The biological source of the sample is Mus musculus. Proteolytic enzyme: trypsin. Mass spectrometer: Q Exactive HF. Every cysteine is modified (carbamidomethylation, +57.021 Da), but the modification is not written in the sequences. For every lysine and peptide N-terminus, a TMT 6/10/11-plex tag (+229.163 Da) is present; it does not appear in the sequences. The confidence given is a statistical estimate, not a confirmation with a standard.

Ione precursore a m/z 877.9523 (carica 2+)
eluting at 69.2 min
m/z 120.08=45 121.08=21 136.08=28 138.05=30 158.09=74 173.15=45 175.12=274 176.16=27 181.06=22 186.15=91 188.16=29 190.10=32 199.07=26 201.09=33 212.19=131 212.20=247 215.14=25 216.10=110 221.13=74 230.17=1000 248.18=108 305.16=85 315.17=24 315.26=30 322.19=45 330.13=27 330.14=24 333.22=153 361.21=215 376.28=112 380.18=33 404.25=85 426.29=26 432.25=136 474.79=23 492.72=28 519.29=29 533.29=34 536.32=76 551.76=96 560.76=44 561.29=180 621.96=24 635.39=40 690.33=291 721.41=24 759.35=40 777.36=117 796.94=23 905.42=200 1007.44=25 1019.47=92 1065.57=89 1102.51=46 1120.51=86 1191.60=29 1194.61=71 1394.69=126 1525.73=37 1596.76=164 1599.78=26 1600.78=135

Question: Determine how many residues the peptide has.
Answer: Number of residues: 13.

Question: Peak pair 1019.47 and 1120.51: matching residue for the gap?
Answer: With a residue mass of 101.05, threonine (T) matches the gap of 101.04.

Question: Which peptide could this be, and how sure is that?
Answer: MAEESQNTVLTFR
P(correct): 0.99

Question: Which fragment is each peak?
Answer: {"120.08": "F immonium", "158.09": "y1-NH3", "175.12": "y1", "201.09": "AE internal", "215.14": "LT internal", "216.10": "SQ internal", "230.17": "intact tag", "305.16": "y2-NH3", "315.17": "NTV internal", "322.19": "y2", "330.13": "AEE internal", "330.14": "SQN internal", "333.22": "a1", "361.21": "b1", "404.25": "a2", "432.25": "b2", "519.29": "y4-NH3", "536.32": "y4", "561.29": "b3", "635.39": "y5", "690.33": "b4", "759.35": "b5-H2O", "777.36": "b5", "905.42": "b6", "1019.47": "b7", "1065.57": "y9", "1102.51": "b8-H2O", "1120.51": "b8", "1194.61": "y10", "1394.69": "y12"}

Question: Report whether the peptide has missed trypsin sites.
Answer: It has none.

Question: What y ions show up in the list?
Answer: y1, y2, y4, y5, y9, y10 and y12.